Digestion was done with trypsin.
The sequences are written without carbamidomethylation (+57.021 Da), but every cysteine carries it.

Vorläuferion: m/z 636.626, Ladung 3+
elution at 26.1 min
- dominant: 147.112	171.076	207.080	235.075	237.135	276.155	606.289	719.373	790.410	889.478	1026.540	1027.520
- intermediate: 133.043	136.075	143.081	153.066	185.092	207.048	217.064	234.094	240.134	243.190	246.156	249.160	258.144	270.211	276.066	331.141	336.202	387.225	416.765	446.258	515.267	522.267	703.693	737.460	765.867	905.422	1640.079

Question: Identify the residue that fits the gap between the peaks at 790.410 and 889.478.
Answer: The match is valine (V): gap 99.068, residue mass 99.068.

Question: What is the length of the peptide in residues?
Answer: Peptide length = 17 residues.

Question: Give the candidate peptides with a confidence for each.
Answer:
1) M[Oxidation]STTACDVHVAICGIEK (confidence 0.99)

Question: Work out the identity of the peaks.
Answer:
y1 147.11
y2 276.16
y4 446.26
y5 606.29
y6 719.37
y7 790.41
y8 889.48
y9 1026.54
b2 235.08
y2-H2O 258.14
b2-CH4SO 171.08
b2-H2O 217.06
a2 207.08
int. VH 237.14
int. CD 276.07
int. ICG 331.14
int. VHV 336.20
imm(C(cam)) 133.04

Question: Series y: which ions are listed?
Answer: y1, y2, y4, y5, y6, y7, y8 and y9.

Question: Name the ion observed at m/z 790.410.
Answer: m/z 790.410 is labelled y7, which refers to the last 7 residues (AICGIEK), charge 1+.

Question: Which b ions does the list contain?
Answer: b2.